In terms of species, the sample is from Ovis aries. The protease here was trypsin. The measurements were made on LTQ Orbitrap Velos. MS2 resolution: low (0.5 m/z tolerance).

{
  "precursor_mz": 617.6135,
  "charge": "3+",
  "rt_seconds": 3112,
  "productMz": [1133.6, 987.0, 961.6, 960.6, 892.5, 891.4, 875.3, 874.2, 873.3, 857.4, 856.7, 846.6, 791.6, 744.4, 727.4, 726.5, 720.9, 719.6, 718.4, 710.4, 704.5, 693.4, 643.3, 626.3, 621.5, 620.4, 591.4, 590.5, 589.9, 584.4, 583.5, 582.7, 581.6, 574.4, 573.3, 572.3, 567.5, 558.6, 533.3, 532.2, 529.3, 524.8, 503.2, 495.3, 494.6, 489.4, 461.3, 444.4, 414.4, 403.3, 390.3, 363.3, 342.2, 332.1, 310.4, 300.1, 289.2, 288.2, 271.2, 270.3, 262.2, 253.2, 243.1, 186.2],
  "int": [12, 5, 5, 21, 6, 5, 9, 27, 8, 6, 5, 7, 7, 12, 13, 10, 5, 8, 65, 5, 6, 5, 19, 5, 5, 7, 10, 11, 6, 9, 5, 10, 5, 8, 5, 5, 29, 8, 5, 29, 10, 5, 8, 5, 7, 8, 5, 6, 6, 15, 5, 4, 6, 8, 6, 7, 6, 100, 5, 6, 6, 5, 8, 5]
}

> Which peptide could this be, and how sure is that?
ANNNDNTFNQVSEDLR
Chance of being right: 99%

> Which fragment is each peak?
y2: 288.2
y3: 403.3
y4: 532.2
y6: 718.4
y7: 846.6
y8: 960.6
b2: 186.2
b3: 300.1
b5: 529.3
b6: 643.3
b7: 744.4
b8: 891.4
b10: 1133.6
b10^2: 567.5
y2-18: 270.3
b6-17: 626.3
b7-17: 727.4
y4 iso1: 533.3
y8 iso1: 961.6

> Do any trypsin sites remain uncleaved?
None were missed.

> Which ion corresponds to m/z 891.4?
The ion b8 gives the peak at m/z 891.4; it corresponds to the first 8 residues (ANNNDNTF), charge 1+.

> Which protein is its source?
Fibrinogen alpha chain (JEQ12_007053, A0A835ZZ97), residues 149 to 164 (shared; other genes: 1).